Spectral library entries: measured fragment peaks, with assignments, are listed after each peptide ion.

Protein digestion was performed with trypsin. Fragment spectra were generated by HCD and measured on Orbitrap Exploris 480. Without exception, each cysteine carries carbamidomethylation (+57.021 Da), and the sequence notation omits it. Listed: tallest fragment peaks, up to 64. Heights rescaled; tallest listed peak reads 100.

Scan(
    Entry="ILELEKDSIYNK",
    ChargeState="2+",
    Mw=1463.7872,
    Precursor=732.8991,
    peak_list=[(104.053, 9), (120.081, 18), (129.102, 100, "y1-18"), (130.086, 14, "y1-17"), (136.076, 24, "imm Y"), (147.113, 38, "y1"), (175.119, 12), (186.123, 60), (199.180, 61, "a2"), (215.139, 10, "internal LE-28"), (226.118, 8), (227.175, 42, "b2"), (233.164, 17), (243.134, 20, "internal LE"), (244.131, 9, "y2-17"), (258.143, 8, "internal EK"), (261.156, 34, "y2"), (267.182, 16), (285.192, 24), (356.217, 27, "b3"), (376.219, 22), (409.210, 10), (424.222, 14, "y3"), (495.269, 22), (501.264, 8), (530.789, 13), (538.249, 10), (555.295, 10, "y9^2+"), (555.744, 8), (610.815, 11, "y10-18^2+"), (611.315, 13, "y10-18^2+ iso1"), (614.347, 9), (619.817, 24, "y10^2+"), (624.334, 10, "y5"), (634.350, 10), (676.358, 27, "y11^2+"), (689.410, 9), (715.395, 12), (716.374, 11), (723.404, 14), (724.398, 20), (738.371, 8), (739.358, 12, "y6"), (747.428, 7), (852.441, 23), (867.455, 19, "y7"), (896.430, 11), (955.431, 15), (965.528, 24), (996.495, 22, "y8"), (997.513, 12), (1010.474, 8), (1011.458, 12), (1031.466, 10), (1090.572, 9), (1092.570, 8), (1094.567, 12), (1109.581, 20, "y9"), (1139.539, 10), (1181.602, 56), (1219.562, 11), (1221.603, 9, "y10-17"), (1238.629, 31, "y10"), (1280.675, 30)]
)
Match probability: 99%

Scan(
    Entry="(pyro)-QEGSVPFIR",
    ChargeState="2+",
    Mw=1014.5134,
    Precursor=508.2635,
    peak_list=[(102.055, 4, "imm E"), (104.053, 7), (110.071, 3), (113.107, 4), (117.066, 9), (120.081, 14, "imm F"), (129.102, 14), (130.086, 5), (136.075, 17), (141.102, 6), (144.081, 21), (147.113, 12), (157.133, 3), (171.092, 4), (175.119, 11, "y1"), (182.060, 3), (185.164, 3), (186.124, 4), (199.180, 23), (204.134, 3), (213.087, 3, "a2"), (217.134, 3), (227.175, 7), (233.164, 7), (235.108, 4), (241.082, 12, "b2"), (245.128, 4), (251.102, 32), (260.196, 11), (261.160, 3), (266.665, 10, "y4^2+"), (279.096, 8), (288.202, 3, "y2"), (298.104, 3, "b3"), (341.219, 6), (344.198, 3, "internal VPF"), (348.192, 3), (357.139, 6, "a4"), (366.147, 3), (367.124, 27, "b4-18"), (378.716, 9), (385.135, 12, "b4"), (391.237, 3), (435.274, 4, "y3"), (438.198, 10), (463.214, 9), (466.191, 3, "b5-18"), (490.305, 5), (515.300, 4, "y4-17"), (532.324, 100, "y4"), (554.302, 4), (559.365, 3), (576.298, 12), (625.337, 12), (631.393, 8, "y5"), (675.369, 5), (738.421, 14), (756.426, 10), (761.435, 4), (775.450, 4, "y7"), (789.409, 22), (818.457, 7), (873.460, 16), (902.493, 5)]
)
Match probability: 99%

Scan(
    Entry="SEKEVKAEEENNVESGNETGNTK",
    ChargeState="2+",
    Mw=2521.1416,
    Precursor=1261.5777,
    peak_list=[(127.039, 4), (129.102, 14, "y1-18"), (139.233, 4), (139.288, 4), (140.178, 18), (140.219, 4), (140.234, 38), (140.290, 21), (145.050, 5), (163.060, 5), (345.176, 5, "b3"), (357.212, 4, "internal KEV"), (362.204, 4, "y3"), (419.223, 14, "y4"), (456.207, 4, "b4-18"), (474.218, 17, "b4"), (520.272, 14, "y5"), (545.291, 4, "a5"), (573.287, 24, "b5"), (649.316, 7, "y6"), (701.383, 12, "b6"), (754.410, 4, "b7-18"), (772.419, 12, "b7"), (820.378, 12, "y8"), (901.458, 13, "b8"), (907.410, 24, "y9"), (975.940, 5), (1024.972, 6, "y19^2+"), (1030.503, 10, "b9"), (1036.449, 21, "y10"), (1089.492, 4, "y20^2+"), (1135.524, 8, "y11"), (1137.999, 5, "b21^2+"), (1153.552, 9, "y21^2+"), (1154.035, 13), (1159.545, 8, "b10"), (1180.024, 4, "b22-17^2+"), (1188.525, 5, "b22^2+"), (1189.018, 11, "b22^2+ iso1"), (1197.541, 4), (1198.018, 6), (1198.549, 4), (1244.079, 9), (1244.555, 15), (1249.556, 6, "y12"), (1252.582, 31, "precursor-18^2+"), (1253.077, 100, "precursor-17^2+"), (1254.514, 7), (1273.603, 4, "b11"), (1363.616, 8, "y13"), (1387.640, 5, "b12"), (1486.710, 12, "b13"), (1492.639, 8, "y14"), (1493.661, 5), (1615.741, 12, "b14"), (1621.678, 8, "y15"), (1702.788, 4, "b15"), (1750.736, 8, "y16"), (1751.736, 9, "y16 iso1"), (1821.796, 13), (1822.771, 15), (1949.829, 7), (1950.859, 9), (2002.885, 4, "b18")]
)
Match probability: 99%

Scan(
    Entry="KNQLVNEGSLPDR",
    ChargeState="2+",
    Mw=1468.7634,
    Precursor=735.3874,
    peak_list=[(101.107, 16, "a1"), (110.071, 11), (129.102, 98), (136.075, 9), (147.112, 5), (175.119, 51, "y1"), (208.107, 5), (209.104, 22), (226.117, 13, "b2-17"), (243.107, 20, "internal NQ"), (243.143, 17, "b2"), (266.124, 7), (337.149, 5), (353.193, 7, "b3-18"), (354.176, 13, "b3-17"), (356.190, 15, "internal NQL"), (370.171, 11, "y3-17"), (371.204, 14, "b3"), (387.198, 42, "y3"), (395.166, 19), (450.234, 6), (455.259, 6, "internal NQLV"), (456.294, 8, "a4"), (460.238, 6), (467.260, 12, "b4-17"), (484.287, 13, "b4"), (500.282, 9, "y4"), (555.364, 7, "a5"), (566.330, 9, "b5-17"), (583.357, 21, "b5"), (587.314, 5, "y5"), (603.795, 5), (605.314, 5, "y11-18^2+"), (644.335, 43, "y6"), (671.341, 9, "y12^2+"), (677.332, 6), (697.396, 5, "b6"), (717.353, 8), (717.842, 17), (718.352, 19), (725.847, 13), (726.370, 27), (726.874, 95, "precursor-17^2+"), (773.377, 24, "y7"), (826.438, 11, "b7"), (870.398, 5, "y8-17"), (887.420, 100, "y8"), (940.395, 7), (970.489, 5, "b9"), (974.515, 5), (978.485, 5), (986.488, 90, "y9"), (1002.990, 6), (1066.562, 5), (1075.540, 42), (1083.576, 17, "b10"), (1099.573, 58, "y10"), (1210.614, 9, "y11-17"), (1227.630, 48, "y11"), (1261.602, 19), (1295.652, 14, "b12"), (1324.640, 6, "y12-17"), (1341.674, 65, "y12"), (1352.642, 21)]
)
Match probability: 99%

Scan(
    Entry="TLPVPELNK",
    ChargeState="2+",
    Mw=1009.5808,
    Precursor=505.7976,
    peak_list=[(101.071, 8), (102.055, 12, "imm E"), (104.053, 3), (110.071, 20), (120.080, 52), (129.102, 30, "y1-18"), (130.086, 11, "y1-17"), (136.076, 6), (143.118, 17), (147.113, 19, "y1"), (157.134, 4), (169.133, 47), (171.112, 19), (173.129, 4), (175.119, 7), (185.165, 27), (187.144, 88, "a2"), (197.128, 35, "b2-18"), (201.122, 7), (213.159, 9), (215.139, 32, "b2"), (219.148, 15), (225.124, 4, "internal EL-18"), (227.102, 10, "internal PE"), (229.117, 8), (240.135, 4), (243.133, 11, "internal EL"), (258.145, 7), (261.156, 6, "y2"), (276.155, 7), (300.671, 9, "y5^2+"), (340.188, 7, "internal PEL"), (354.166, 4), (359.203, 16), (372.178, 4), (374.244, 6), (398.731, 16, "y7^2+"), (454.231, 4, "internal PELN"), (466.748, 5), (467.251, 10), (496.264, 6), (522.767, 4), (533.290, 5), (579.796, 11), (580.297, 17), (583.312, 4, "y5-17"), (600.334, 100, "y5"), (615.313, 6), (615.816, 13), (643.830, 4), (648.324, 4), (692.339, 5), (699.410, 7), (700.874, 5), (701.360, 4), (719.355, 13), (734.344, 3), (772.380, 4), (795.433, 4), (796.454, 48, "y7"), (820.404, 17), (886.428, 4), (932.490, 4), (933.486, 14)]
)
Match probability: 99%

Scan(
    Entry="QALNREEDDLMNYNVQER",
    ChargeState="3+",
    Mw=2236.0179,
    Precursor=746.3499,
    peak_list=[(101.071, 18, "a1"), (102.055, 14, "imm E"), (104.053, 39, "imm M"), (129.066, 15), (129.102, 43), (136.076, 31, "imm Y"), (147.113, 29), (175.119, 23, "y1"), (183.076, 14, "b2-17"), (200.103, 53, "b2"), (205.064, 18), (240.098, 17), (246.091, 15), (260.196, 40), (261.090, 17), (276.100, 16), (373.280, 22), (374.175, 68), (432.218, 20, "y3"), (486.365, 21), (487.260, 63), (505.242, 41, "internal YNVQ"), (527.233, 54), (531.291, 18, "y4"), (536.238, 26, "b9^2+"), (583.771, 14, "b10-18^2+"), (600.338, 20), (609.283, 22), (622.809, 21), (631.316, 19), (645.336, 39, "y5"), (646.329, 17), (654.810, 100), (668.306, 20), (682.353, 17), (728.368, 21), (729.364, 22), (734.667, 31), (737.354, 32), (737.850, 42), (740.342, 32, "precursor-18^3+"), (808.396, 46, "y6"), (829.384, 18), (905.416, 15, "y7-17"), (922.432, 77, "y7"), (932.474, 46), (946.433, 13), (989.947, 20), (1019.467, 22, "y16^2+"), (1036.443, 18, "y8-17"), (1046.508, 15), (1053.474, 33, "y8"), (1054.453, 43, "b9-17"), (1071.468, 36, "b9"), (1087.571, 16), (1088.566, 20), (1106.623, 18), (1110.508, 18), (1160.546, 16), (1167.526, 21, "b10-17"), (1184.555, 25, "b10"), (1216.576, 23), (1217.560, 30), (1308.610, 14)]
)
Match probability: 99%